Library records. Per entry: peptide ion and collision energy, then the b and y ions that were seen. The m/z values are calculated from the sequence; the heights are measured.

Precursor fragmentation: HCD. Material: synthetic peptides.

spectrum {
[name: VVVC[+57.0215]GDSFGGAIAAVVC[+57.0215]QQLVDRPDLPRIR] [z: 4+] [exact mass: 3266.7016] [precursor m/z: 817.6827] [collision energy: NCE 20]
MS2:
175.119 (0.03) "y1"
199.144 (0.74) "b2"
298.213 (0.31) "b3"
327.724 (0.11) "y5^2+"
458.243 (0.16) "b4"
511.815 (0.12) "y8^2+"
515.265 (0.02) "b5"
569.328 (0.03) "y9^2+"
622.344 (0.02) "y15^3+"
630.292 (0.05) "b6"
675.404 (0.02) "y11^2+"
679.046 (0.02) "y17^3+"
702.725 (0.06) "y18^3+"
740.420 (0.04) "y19^3+"
783.106 (0.07) "y21^3+"
802.113 (0.22) "y22^3+"
851.136 (0.13) "y23^3+"
880.146 (0.20) "y24^3+"
883.478 (0.07) "y14^2+"
918.489 (0.12) "y25^3+"
933.012 (0.05) "y15^2+"
937.496 (0.85) "y26^3+"
982.547 (0.04) "y16^2+"
990.839 (1.00) "y27^3+"
1023.862 (0.81) "y28^3+"
1053.584 (0.08) "y18^2+"
1110.126 (0.04) "y19^2+"
1202.666 (0.03) "y22^2+"
}

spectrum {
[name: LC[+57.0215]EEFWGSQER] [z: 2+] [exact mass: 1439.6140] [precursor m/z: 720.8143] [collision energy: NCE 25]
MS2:
175.119 (0.06) "y1"
274.122 (0.55) "b2"
304.162 (0.07) "y2"
403.165 (0.18) "b3"
432.220 (0.06) "y3"
519.252 (0.15) "y4"
532.207 (0.20) "b4"
576.274 (0.86) "y5"
584.257 (0.01) "y9^2+"
664.272 (0.28) "y10^2+"
679.276 (0.12) "b5"
762.353 (0.81) "y6"
865.355 (0.12) "b6"
909.421 (0.57) "y7"
922.376 (0.03) "b7"
1009.408 (0.01) "b8"
1038.464 (0.45) "y8"
1137.467 (0.01) "b9"
1167.506 (1.00) "y9"
1266.510 (0.01) "b10"
1327.537 (0.08) "y10"
}

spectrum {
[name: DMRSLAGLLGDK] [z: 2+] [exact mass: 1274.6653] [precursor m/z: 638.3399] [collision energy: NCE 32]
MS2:
147.113 (0.26) "y1"
247.075 (0.01) "b2"
262.140 (0.16) "y2"
319.161 (0.40) "y3"
366.179 (0.01) "b7^2+"
403.176 (0.03) "b3"
422.721 (0.02) "b8^2+"
432.245 (0.18) "y4"
479.263 (0.01) "b9^2+"
490.208 (0.01) "b4"
515.306 (0.03) "y10^2+"
545.329 (0.02) "y5"
580.826 (1.00) "y11^2+"
602.351 (0.08) "y6"
603.292 (0.03) "b5"
673.388 (0.05) "y7"
674.329 (0.07) "b6"
731.350 (0.13) "b7"
786.472 (0.02) "y8"
844.435 (0.31) "b8"
873.504 (0.05) "y9"
957.519 (0.17) "b9"
1014.540 (0.13) "b10"
1129.567 (0.18) "b11"
}

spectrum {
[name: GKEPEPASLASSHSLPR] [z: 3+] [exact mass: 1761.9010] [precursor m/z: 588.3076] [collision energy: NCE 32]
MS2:
175.119 (0.02) "y1"
186.124 (0.39) "b2"
272.172 (0.10) "y2"
305.177 (0.05) "y5^2+"
315.166 (0.41) "b3"
348.693 (0.02) "y6^2+"
385.256 (0.03) "y3"
392.209 (0.04) "y7^2+"
398.695 (0.01) "b8^2+"
412.219 (0.01) "b4"
427.728 (0.05) "y8^2+"
472.288 (0.11) "y4"
484.270 (0.05) "y9^2+"
490.756 (0.01) "b10^2+"
527.786 (0.10) "y10^2+"
541.262 (0.02) "b5"
563.304 (0.06) "y11^2+"
609.347 (0.09) "y5"
611.831 (1.00) "y12^2+"
676.352 (0.06) "y13^2+"
689.833 (0.01) "b14^2+"
696.379 (0.09) "y6"
724.878 (0.43) "y14^2+"
783.411 (0.20) "y7"
789.400 (0.05) "y15^2+"
796.384 (0.03) "b8"
854.448 (0.25) "y8"
909.468 (0.01) "b9"
967.532 (0.08) "y9"
980.505 (0.01) "b10"
1054.564 (0.10) "y10"
1125.601 (0.03) "y11"
1154.569 (0.01) "b12"
1222.654 (0.17) "y12"
1351.696 (0.01) "y13"
}

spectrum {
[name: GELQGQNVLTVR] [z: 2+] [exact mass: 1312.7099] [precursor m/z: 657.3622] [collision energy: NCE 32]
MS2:
175.119 (0.11) "y1"
187.071 (0.25) "b2"
274.187 (0.07) "y2"
300.155 (0.14) "b3"
375.235 (0.23) "y3"
415.248 (0.01) "y7^2+"
428.214 (0.02) "b4"
485.235 (0.01) "b5"
488.319 (0.28) "y4"
507.788 (0.03) "y9^2+"
564.330 (0.02) "y10^2+"
587.388 (0.11) "y5"
701.430 (0.24) "y6"
727.337 (0.01) "b7"
826.405 (0.01) "b8"
829.489 (0.14) "y7"
886.510 (1.00) "y8"
939.489 (0.01) "b9"
1014.569 (0.28) "y9"
1127.653 (0.05) "y10"
}

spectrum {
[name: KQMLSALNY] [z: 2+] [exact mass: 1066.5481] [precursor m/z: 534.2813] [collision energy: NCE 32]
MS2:
182.081 (0.74) "y1"
257.161 (0.06) "b2"
296.124 (0.34) "y2"
330.181 (0.01) "b6^2+"
388.201 (0.10) "b3"
409.208 (0.02) "y3"
501.285 (0.16) "b4"
588.317 (0.12) "b5"
659.354 (1.00) "b6"
772.439 (0.42) "b7"
886.482 (0.16) "b8"
}

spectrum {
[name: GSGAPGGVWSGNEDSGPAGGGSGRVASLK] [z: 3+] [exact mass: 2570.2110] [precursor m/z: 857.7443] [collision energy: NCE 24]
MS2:
145.061 (0.01) "b2"
147.113 (0.01) "y1"
202.082 (0.05) "b3"
260.197 (0.01) "y2"
273.119 (0.24) "b4"
347.229 (0.01) "y3"
370.172 (0.03) "b5"
418.266 (0.01) "y4"
427.194 (0.02) "b6"
466.270 (0.01) "y10^2+"
484.215 (0.01) "b7"
494.780 (0.01) "y11^2+"
578.825 (0.02) "y13^2+"
583.283 (0.06) "b8"
607.336 (0.01) "y14^2+"
650.852 (0.04) "y15^2+"
708.365 (0.01) "y16^2+"
769.363 (0.02) "b9"
772.887 (0.01) "y17^2+"
829.908 (0.01) "y18^2+"
856.395 (0.01) "b10"
858.419 (1.00) "y19^2+"
874.510 (0.01) "y9"
901.935 (0.10) "y20^2+"
931.532 (0.01) "y10"
988.553 (0.01) "y11"
994.975 (0.19) "y21^2+"
1044.509 (0.03) "y22^2+"
1073.020 (0.04) "y23^2+"
1077.483 (0.01) "b25^2+"
1101.530 (0.06) "y24^2+"
1150.057 (0.55) "y25^2+"
1214.086 (0.01) "y27^2+"
1271.529 (0.01) "b14"
1300.697 (0.01) "y15"
}

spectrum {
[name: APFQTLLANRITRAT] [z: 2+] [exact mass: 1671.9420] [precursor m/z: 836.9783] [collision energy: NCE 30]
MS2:
120.066 (0.04) "y1"
169.097 (0.27) "b2"
316.166 (0.14) "b3"
347.204 (0.10) "y3"
444.224 (0.24) "b4"
448.251 (0.10) "y4"
545.272 (0.15) "b5"
561.336 (0.17) "y5"
564.846 (0.05) "y10^2+"
658.356 (0.16) "b6"
679.399 (0.14) "y12^2+"
741.931 (1.00) "b13^2+"
752.933 (0.09) "y13^2+"
771.440 (0.10) "b7"
777.449 (0.46) "b14^2+"
801.460 (0.25) "y14^2+"
831.480 (0.07) "y7"
842.477 (0.06) "b8"
1015.601 (0.05) "y9"
1112.621 (0.17) "b10"
}

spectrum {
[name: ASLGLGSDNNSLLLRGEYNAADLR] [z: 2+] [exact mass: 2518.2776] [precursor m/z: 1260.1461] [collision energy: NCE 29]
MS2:
175.119 (0.08) "y1"
288.203 (1.00) "y2"
329.182 (0.01) "b4"
403.230 (0.03) "y3"
474.267 (0.01) "y4"
545.304 (0.02) "y5"
659.347 (0.01) "y6"
701.346 (0.01) "b8"
752.418 (0.01) "y13^2+"
822.410 (0.04) "y7"
852.955 (0.01) "y15^2+"
909.977 (0.30) "y16^2+"
1008.474 (0.04) "y9"
1116.548 (0.01) "b22^2+"
1181.111 (0.01) "y22^2+"
1224.628 (0.01) "y23^2+"
1242.632 (0.04) "b13"
1277.660 (0.01) "y11"
1697.882 (0.01) "b17"
}

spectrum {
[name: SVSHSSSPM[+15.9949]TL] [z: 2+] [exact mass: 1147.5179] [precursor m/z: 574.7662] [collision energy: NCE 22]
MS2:
132.102 (0.05) "y1"
187.108 (0.06) "b2"
233.150 (0.81) "y2"
274.140 (0.01) "b3"
380.185 (0.05) "y3"
385.177 (0.06) "b8^2+"
411.199 (0.03) "b4"
458.695 (0.49) "b9^2+"
477.238 (0.51) "y4"
498.231 (0.04) "b5"
509.219 (1.00) "b10^2+"
564.270 (0.06) "y5"
585.263 (0.08) "b6"
672.295 (0.58) "b7"
769.348 (0.04) "b8"
916.383 (0.96) "b9"
962.425 (0.12) "y9"
1017.431 (0.12) "b10"
}

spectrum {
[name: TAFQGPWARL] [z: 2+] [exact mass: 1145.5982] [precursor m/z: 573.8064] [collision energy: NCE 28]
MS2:
132.102 (0.03) "y1"
173.092 (0.22) "b2"
288.203 (0.05) "y2"
320.160 (0.10) "b3"
321.690 (0.02) "y5^2+"
350.200 (0.01) "y6^2+"
359.240 (0.06) "y3"
414.230 (0.03) "y7^2+"
448.219 (0.04) "b4"
487.764 (0.15) "y8^2+"
505.241 (0.02) "b5"
545.319 (0.02) "y4"
642.372 (0.28) "y5"
699.394 (1.00) "y6"
827.452 (0.42) "y7"
974.521 (0.27) "y8"
1015.511 (0.01) "b9"
1045.558 (0.02) "y9"
}

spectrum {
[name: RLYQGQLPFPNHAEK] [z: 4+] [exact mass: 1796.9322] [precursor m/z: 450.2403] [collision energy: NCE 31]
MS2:
147.113 (0.12) "y1"
162.089 (0.02) "y4^3+"
217.132 (0.81) "b3^2+"
242.629 (0.01) "y4^2+"
270.192 (0.14) "b2"
276.155 (0.03) "y2"
281.161 (0.10) "b4^2+"
309.672 (0.10) "b5^2+"
313.828 (0.10) "y8^3+"
347.193 (0.05) "y3"
348.177 (0.20) "y6^2+"
351.522 (0.01) "y9^3+"
373.701 (0.02) "b6^2+"
421.711 (0.10) "y7^2+"
430.243 (0.03) "b7^2+"
433.256 (0.35) "b3"
470.238 (0.34) "y8^2+"
484.251 (0.09) "y4"
526.780 (0.06) "y9^2+"
551.283 (0.01) "b14^3+"
561.314 (0.26) "b4"
598.294 (0.09) "y5"
618.336 (0.30) "b5"
695.347 (1.00) "y6"
746.394 (0.58) "b6"
842.416 (0.14) "y7"
859.478 (0.03) "b7"
939.468 (0.10) "y8"
}

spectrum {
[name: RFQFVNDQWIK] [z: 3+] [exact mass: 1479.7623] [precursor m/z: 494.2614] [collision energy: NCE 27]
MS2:
147.113 (0.10) "y1"
216.621 (0.05) "b3^2+"
260.197 (0.04) "y2"
287.671 (0.01) "y4^2+"
290.156 (0.02) "b4^2+"
304.177 (0.05) "b2"
339.690 (0.01) "b5^2+"
345.184 (0.01) "y5^2+"
396.711 (0.07) "b6^2+"
402.206 (0.02) "y6^2+"
432.235 (0.56) "b3"
446.276 (0.06) "y3"
451.740 (0.01) "y7^2+"
574.335 (0.07) "y4"
579.304 (1.00) "b4"
611.294 (0.01) "b9^2+"
678.372 (0.12) "b5"
689.362 (0.16) "y5"
792.415 (0.03) "b6"
803.405 (0.72) "y6"
902.473 (0.06) "y7"
907.442 (0.02) "b7"
1035.501 (0.03) "b8"
1049.542 (0.01) "y8"
1221.580 (0.01) "b9"
}